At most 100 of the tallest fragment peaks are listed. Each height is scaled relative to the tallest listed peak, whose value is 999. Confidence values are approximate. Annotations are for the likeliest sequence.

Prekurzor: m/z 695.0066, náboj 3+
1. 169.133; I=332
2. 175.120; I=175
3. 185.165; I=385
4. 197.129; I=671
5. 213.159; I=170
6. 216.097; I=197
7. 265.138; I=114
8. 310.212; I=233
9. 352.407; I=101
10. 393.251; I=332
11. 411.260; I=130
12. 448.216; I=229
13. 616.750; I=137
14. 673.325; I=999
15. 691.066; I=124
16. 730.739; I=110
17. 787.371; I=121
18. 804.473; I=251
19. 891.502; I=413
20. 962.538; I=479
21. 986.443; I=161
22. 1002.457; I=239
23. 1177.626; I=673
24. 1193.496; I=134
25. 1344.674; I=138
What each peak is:
a2+: 169.133
y1+: 175.120
b2+: 197.129
y4-NH3++: 216.097
b3+: 310.212
b4-H2O+: 393.251
b4+: 411.260
y4+: 448.216
y6+: 673.325
y7+: 787.371
y9+: 1002.457
Peptide call: (+26)-VAITVNDNDLNTNPQGTDR
Confidence in the match: tentative
Neutral mass: 2081.998 Da

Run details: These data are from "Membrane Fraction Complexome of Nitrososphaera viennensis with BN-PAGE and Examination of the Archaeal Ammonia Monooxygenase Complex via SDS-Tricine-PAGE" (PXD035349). Taxonomy: Nitrososphaera viennensis EN76. Sample conditions: strain: EN76; material: membrane fraction; medium: freshwater medium with ammonium chloride and pyruvate; setting: continuous bioreactor culture; extract: n-dodecyl-beta-D-maltoside solubilised membrane proteins, gel bands. The digestion used trypsin. Run on Q Exactive HF. Fragments with a clear isotope pattern were recalculated as singly charged ions.